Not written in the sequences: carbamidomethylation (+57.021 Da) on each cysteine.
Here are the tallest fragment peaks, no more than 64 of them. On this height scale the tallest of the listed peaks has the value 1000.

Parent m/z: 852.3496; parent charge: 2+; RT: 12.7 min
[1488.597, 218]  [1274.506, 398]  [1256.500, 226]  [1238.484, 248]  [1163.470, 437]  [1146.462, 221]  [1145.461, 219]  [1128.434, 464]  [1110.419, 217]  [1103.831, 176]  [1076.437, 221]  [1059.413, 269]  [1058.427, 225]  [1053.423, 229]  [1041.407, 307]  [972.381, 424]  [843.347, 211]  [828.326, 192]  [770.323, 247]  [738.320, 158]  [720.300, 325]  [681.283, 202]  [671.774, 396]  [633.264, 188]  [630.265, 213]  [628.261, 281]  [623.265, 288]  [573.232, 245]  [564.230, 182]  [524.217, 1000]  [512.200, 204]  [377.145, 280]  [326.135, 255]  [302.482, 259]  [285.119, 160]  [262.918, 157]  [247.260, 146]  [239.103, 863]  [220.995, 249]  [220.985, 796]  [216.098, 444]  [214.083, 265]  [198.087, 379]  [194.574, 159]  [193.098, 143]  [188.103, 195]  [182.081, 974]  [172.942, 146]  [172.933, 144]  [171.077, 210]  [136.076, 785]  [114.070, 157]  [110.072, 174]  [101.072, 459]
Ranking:
#1 QSSYGQHGSGSSQSSGY	firm
Formula: C68H98N22O30
Calculated monoisotopic mass: 1702.6819 Da
Intensity explained: 54%
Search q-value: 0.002
Protein: Filaggrin-2 (FLG2, Q5D862)
Organism: Homo sapiens
Precursor neutral mass: 1702.685 Da
Termini: one end was not made by the enzyme
Assignments:
y1: 182.081
y2: 239.103
y3: 326.135
y6: 628.261
y11: 1053.423
y15: 1488.597
b2: 216.098
b11: 1076.437
b12: 1163.470
b2-H2O: 198.087
b3-H2O: 285.119
b6-H2O: 633.264
b7-H2O: 770.323
b8-NH3: 828.326
b10-NH3: 972.381
b11-H2O: 1058.427
b11-NH3: 1059.413
b12-H2O: 1145.461
b12-H2O++: 573.232
b13-NH3: 1274.506
a1: 101.072
a2: 188.103
prec-H2O++: 843.347
imm(H): 110.072
imm(Y): 136.076
b12-H2O isotope: 1146.462

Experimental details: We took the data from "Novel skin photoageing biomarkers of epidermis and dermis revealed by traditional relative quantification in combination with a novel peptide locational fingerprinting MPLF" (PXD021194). The sample was prepared from Homo sapiens. Cleaved with trypsin. Instrument used: Q Exactive. Fragmentation used: HCD.